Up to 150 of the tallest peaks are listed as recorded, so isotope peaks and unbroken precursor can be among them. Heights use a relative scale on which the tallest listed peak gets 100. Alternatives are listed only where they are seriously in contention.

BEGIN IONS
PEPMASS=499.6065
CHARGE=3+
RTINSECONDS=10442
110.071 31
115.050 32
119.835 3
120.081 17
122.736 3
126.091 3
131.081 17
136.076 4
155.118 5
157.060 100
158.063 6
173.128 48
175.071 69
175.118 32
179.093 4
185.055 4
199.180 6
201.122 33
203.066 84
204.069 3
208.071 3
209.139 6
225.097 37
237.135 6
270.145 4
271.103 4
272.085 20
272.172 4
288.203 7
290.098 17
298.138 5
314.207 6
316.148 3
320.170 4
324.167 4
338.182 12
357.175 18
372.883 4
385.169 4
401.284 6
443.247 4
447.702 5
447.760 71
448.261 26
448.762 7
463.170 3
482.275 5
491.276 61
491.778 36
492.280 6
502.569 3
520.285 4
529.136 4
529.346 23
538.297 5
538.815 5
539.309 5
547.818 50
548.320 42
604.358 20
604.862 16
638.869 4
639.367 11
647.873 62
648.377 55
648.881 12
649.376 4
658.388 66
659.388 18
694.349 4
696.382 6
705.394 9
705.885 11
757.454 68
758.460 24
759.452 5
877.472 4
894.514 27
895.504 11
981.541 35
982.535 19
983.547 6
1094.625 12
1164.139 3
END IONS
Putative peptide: SDSLLSHVEQLLR 0.99
Mods: none | Molecular formula: C64H109N19O22 | Precursor mass error: -1.2 ppm | Matched intensity: 81% | From protein: Mitotic spindle assembly checkpoint protein MAD2B (MAD2L2, Q9UI95) | Residues: 112-124 | Taxon: Homo sapiens
Interpreted peaks: 110.071 [Imm-H], 173.128 [SL-CO internal], 175.071 [a_2], 175.118 [y_1], 185.055 [b_2-H2O], 201.122 [SL internal], 203.066 [b_2], 204.069 [b_2 iso1], 209.139 [HV-CO internal], 225.097 [SH internal], 237.135 [HV internal], 272.085 [b_3-H2O], 288.203 [y_2], 290.098 [b_3], 298.138 [DSL-H2O internal], 314.207 [SLL internal], 316.148 [DSL internal], 320.170 [LSH-H2O internal], 324.167 [SHV internal], 338.182 [LSH internal], 357.175 [VEQ internal], 385.169 [b_4-H2O], 401.284 [y_3], 447.760 [y_7^2], 448.261 [y_7^2 iso1], 448.762 [y_7^2 iso2], 482.275 [y_8-H2O^2], 491.276 [y_8^2], 491.778 [y_8^2 iso1], 492.280 [y_8^2 iso2], 529.346 [y_4], 538.815 [y_9-H2O^2], 539.309 [y_9-NH3^2], 547.818 [y_9^2], 548.320 [y_9^2 iso1], 604.358 [y_10^2], 604.862 [y_10^2 iso1], 638.869 [y_11-H2O^2], 639.367 [y_11-NH3^2], 647.873 [y_11^2], 648.377 [y_11^2 iso1], 648.881 [y_11^2 iso2], 658.388 [y_5], 659.388 [y_5 iso1], 696.382 [y_12-H2O^2], 705.394 [y_12^2], 757.454 [y_6], 758.460 [y_6 iso1], 894.514 [y_7], 981.541 [y_8], 982.535 [y_8 iso1], 983.547 [y_8 iso2], 1094.625 [y_9]

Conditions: The sample was obtained from Homo sapiens. Recorded for this sample: strain: K562; treatment: none (nuclear proteome); extract: nuclear extract, FASP digest; method: label-free, SAX fractionation; fraction: SAX pH 4. The technique used to fragment the peptides was HCD.